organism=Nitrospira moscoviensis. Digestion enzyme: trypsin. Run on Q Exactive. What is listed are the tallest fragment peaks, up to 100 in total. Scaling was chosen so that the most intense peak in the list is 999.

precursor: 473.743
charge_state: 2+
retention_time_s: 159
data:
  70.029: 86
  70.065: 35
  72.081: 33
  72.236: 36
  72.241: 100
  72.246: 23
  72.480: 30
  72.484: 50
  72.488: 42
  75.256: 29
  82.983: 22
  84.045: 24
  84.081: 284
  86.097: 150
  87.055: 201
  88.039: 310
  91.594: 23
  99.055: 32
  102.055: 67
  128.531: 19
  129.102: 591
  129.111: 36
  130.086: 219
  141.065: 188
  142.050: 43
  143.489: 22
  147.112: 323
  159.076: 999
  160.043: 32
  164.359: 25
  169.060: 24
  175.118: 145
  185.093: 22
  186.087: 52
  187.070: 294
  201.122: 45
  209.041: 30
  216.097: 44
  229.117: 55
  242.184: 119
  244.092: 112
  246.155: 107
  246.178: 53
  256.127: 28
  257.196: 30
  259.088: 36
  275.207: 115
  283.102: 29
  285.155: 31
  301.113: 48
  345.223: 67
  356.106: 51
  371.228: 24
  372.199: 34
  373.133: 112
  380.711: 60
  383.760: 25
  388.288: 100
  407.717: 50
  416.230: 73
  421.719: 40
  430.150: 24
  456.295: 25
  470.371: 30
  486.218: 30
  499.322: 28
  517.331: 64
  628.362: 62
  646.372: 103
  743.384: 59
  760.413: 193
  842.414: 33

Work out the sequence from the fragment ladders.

In neutral form, the 2+ precursor at m/z 473.743 has a mass of 945.471 Da.

The y series is read from the C-terminus and starts from water plus a proton (19.018):
y1 147.112: +128.094 = K
y2 275.207: +128.095 = K
y3 388.288: +113.081 = L/I
y4 517.331: +129.043 = E
y5 646.372: +129.041 = E
y6 760.413: +114.041 = N
Whole peptide (MH+) minus the last y ion: 186.07 = a gap consistent with W, or A + D, or E + G

b series, read from the N-terminus, beginning at a proton (1.007):
b? 187.070: +186.063 = a gap consistent with W, or A + D, or E + G
b? 301.113: +114.043 = N
b? 430.150: +129.037 = E

Result: [186.063 Da]NEELKK, incomplete where a mass is shown. L is written for L/I.

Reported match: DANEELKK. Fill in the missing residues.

186.063: DA, 186.064 by calculation
The whole peptide comes to 945.477 Da, against 945.471 measured.

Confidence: 0.99
Peaks accounted for:
| m/z | ion |
|---|---|
| 84.045 | Imm-E-H2O |
| 84.081 | Imm-K-NH3 |
| 86.097 | Imm-L/I |
| 87.055 | Imm-N |
| 88.039 | a1 |
| 102.055 | Imm-E |
| 129.102 | y1-H2O |
| 130.086 | y1-NH3 |
| 147.112 | y1 |
| 159.076 | a2 |
| 169.060 | b2-H2O |
| 186.087 | int(AN) |
| 187.070 | b2 |
| 216.097 | int(NE-CO) |
| 242.184 | int(LK) |
| 244.092 | int(NE) |
| 257.196 | y2-H2O |
| 259.088 | int(EE) |
| 275.207 | y2 |
| 283.102 | b3-H2O |
| 301.113 | b3 |
| 371.228 | int(ELK) |
| 372.199 | y6-NH3(2+) |
| 373.133 | int(NEE) |
| 380.711 | y6(2+) |
| 388.288 | y3 |
| 407.717 | y7-NH3(2+) |
| 416.230 | y7(2+) |
| 430.150 | b4 |
| 486.218 | int(NEEL) |
| 499.322 | y4-H2O |
| 517.331 | y4 |
| 628.362 | y5-H2O |
| 646.372 | y5 |
| 743.384 | y6-NH3 |
| 760.413 | y6 |